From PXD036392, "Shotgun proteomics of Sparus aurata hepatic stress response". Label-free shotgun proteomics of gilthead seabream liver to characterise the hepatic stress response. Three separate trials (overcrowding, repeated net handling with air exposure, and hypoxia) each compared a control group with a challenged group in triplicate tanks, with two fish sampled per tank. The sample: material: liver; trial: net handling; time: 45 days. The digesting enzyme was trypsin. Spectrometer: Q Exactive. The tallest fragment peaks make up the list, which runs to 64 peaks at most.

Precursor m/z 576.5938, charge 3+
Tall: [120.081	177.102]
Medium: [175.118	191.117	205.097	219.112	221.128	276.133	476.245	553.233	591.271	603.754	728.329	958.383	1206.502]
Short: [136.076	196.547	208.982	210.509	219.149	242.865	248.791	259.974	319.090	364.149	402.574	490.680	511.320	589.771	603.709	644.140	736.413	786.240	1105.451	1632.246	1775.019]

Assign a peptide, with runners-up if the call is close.
#1 GFAFVTFDDHDSVDR (0.99)

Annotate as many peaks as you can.
* 120.081 = imm(F)
* 177.102 = a2
* 205.097 = b2
* 958.383 = y8
* 728.329 = y6
* 603.754 = y10^2
* 219.112 = internal FA
* 191.117 = internal FA-28
* 591.271 = y5
* 1206.502 = y10
* 175.118 = y1
* 276.133 = b3
* 553.233 = y9^2
* 476.245 = y4
* 1105.451 = y9
* 364.149 = internal TFD